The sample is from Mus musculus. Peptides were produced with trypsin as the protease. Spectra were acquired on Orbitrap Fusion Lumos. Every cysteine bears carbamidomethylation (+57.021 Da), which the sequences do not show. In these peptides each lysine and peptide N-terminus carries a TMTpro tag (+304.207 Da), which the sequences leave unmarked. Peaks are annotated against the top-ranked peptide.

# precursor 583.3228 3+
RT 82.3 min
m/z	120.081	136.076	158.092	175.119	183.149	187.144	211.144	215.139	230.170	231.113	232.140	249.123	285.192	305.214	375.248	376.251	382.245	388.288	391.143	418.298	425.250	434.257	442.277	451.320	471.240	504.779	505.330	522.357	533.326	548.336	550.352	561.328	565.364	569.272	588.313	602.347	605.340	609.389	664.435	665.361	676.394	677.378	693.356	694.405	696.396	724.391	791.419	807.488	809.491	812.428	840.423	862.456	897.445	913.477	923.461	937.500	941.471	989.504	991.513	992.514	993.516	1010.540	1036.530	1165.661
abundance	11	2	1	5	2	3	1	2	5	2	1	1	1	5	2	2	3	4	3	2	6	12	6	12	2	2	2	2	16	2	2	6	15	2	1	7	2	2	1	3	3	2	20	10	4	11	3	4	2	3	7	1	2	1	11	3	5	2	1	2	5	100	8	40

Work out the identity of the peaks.
693.356: b3 | 533.326: b2 | 565.364: y2 | 451.320: y1 | 434.257: b1 | 923.461: b5-H2O | 120.081: Imm-F | 694.405: y3 | 840.423: b4 | 941.471: b5 | 305.214: cleaved tag | 807.488: y4 | 665.361: a3 | 812.428: a4 | 676.394: y3-H2O | 677.378: y3-NH3 | 505.330: a2 | 548.336: y2-NH3 | 913.477: a5

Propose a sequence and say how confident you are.
EVCFTIENK
Estimated confidence: near certain
Other possibilities: -

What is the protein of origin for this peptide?
Staphylococcal nuclease domain-containing protein 1 (Snd1, Q78PY7), residues 94 to 102.

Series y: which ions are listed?
y1, y2, y3 and y4.